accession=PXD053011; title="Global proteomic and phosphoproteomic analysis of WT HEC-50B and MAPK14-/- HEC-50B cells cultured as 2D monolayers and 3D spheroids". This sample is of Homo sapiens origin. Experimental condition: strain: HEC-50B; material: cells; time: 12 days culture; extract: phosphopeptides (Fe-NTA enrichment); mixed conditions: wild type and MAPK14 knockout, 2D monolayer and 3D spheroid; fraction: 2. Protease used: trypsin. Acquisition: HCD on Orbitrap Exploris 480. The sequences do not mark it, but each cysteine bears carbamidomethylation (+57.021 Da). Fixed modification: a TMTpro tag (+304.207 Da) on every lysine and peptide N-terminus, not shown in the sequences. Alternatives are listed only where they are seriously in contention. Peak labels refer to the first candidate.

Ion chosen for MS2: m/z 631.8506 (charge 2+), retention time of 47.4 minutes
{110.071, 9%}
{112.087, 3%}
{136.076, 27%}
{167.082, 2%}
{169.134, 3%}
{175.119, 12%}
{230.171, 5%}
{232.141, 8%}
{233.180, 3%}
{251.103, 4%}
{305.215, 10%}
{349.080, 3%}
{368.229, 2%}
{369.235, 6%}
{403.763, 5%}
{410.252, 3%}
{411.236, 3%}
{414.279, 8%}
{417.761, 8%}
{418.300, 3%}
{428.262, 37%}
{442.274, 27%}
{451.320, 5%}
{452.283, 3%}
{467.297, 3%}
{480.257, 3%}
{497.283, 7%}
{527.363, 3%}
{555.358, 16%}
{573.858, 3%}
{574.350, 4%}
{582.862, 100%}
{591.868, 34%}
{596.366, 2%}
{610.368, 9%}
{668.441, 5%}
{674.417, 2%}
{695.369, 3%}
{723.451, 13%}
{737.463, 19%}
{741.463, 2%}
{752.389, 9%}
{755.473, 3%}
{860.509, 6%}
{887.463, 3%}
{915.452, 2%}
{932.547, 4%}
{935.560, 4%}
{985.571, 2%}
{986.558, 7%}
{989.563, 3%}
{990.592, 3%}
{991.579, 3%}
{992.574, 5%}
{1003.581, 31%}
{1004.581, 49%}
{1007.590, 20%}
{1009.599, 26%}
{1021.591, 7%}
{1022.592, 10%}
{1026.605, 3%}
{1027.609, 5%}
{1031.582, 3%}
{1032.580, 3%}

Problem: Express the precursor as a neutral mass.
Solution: Applying (m/z − 1.00728) × 2 yields 1261.687 Da.

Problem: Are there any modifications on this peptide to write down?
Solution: Yes. To report: phosphorylation on S4.

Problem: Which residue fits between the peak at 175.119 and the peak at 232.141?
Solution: The interval measures 57.022 and matches glycine (G), residue mass 57.021.

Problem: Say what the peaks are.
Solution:
ion	m/z
y1 +R	175.119
y2 +G	232.141
y4 +PV	428.262
b1 +H	442.274
b2 +L	555.358
b3 +L	668.441
y4-H2O	410.252
y4-NH3	411.236
y5-H3PO4	497.283
y6-H3PO4	610.368
y7-H3PO4	723.451
b4-H3PO4	737.463
b4-H3PO4(2+)	369.235
b5-H3PO4(2+)	417.761
b6-H3PO4(2+)	467.297
a1	414.279
a2	527.363
prec-H3PO4(2+)	582.862
immonium H	110.071
immonium R-NH3	112.087
intact tag	305.215

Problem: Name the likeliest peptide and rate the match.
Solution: HLLS[+79.9663]PVGR
How sure: almost certain

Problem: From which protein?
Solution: Sphingomyelin phosphodiesterase 4 (SMPD4, Q9NXE4), residues 789 to 796.

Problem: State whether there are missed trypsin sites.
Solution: Missed cleavages: none.